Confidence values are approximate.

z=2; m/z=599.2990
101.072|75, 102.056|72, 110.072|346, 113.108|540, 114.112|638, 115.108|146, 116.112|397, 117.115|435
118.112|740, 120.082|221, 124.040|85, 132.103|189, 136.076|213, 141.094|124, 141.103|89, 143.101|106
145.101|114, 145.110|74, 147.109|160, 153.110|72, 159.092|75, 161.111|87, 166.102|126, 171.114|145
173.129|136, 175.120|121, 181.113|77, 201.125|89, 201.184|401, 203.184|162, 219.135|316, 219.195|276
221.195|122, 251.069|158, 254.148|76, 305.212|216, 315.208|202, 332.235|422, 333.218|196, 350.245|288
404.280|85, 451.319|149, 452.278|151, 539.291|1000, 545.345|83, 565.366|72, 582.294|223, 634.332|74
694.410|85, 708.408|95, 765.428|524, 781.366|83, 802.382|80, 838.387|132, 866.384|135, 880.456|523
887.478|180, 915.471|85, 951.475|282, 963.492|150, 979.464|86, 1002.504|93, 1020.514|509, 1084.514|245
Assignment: LGM[+15.9949]DGYRGISL
Confidence in the match: 99%
Also possible: none close
Modifications: oxidation on M3; Mass error: -2.1 ppm; Share of listed intensity explained: 29%; Bond coverage: 9 of 10; Protein: Lysozyme C (LYZ, P61626); Protein positions: 33-43; Neutral mass: 1196.583 Da; Specificity: one end was not made by the enzyme; Stretches of unproven order: R7-G8
Labelled peaks: 132.10 -> y1, 219.14 -> y2, 545.35 -> y5, 708.41 -> y6, 765.43 -> y7, 880.46 -> y8, 1084.51 -> y10, 171.11 -> b2, 866.38 -> b8, 979.46 -> b9, 201.13 -> y2-H2O, 963.49 -> y9-CH4SO, 1020.51 -> y10-CH4SO, 915.47 -> b9-CH4SO, 1002.50 -> b10-CH4SO, 838.39 -> a8, 951.48 -> a9, 136.08 -> imm. Y

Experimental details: The sample was taken from Homo sapiens. Experimental condition: material: wound scraping; clinical group: neuropathic diabetic foot ulcer. The protein sample was treated with trypsin for digestion. MS instrument: Q Exactive. Multiply charged fragments may be listed at their singly charged m/z, since the data were charge-deconvoluted.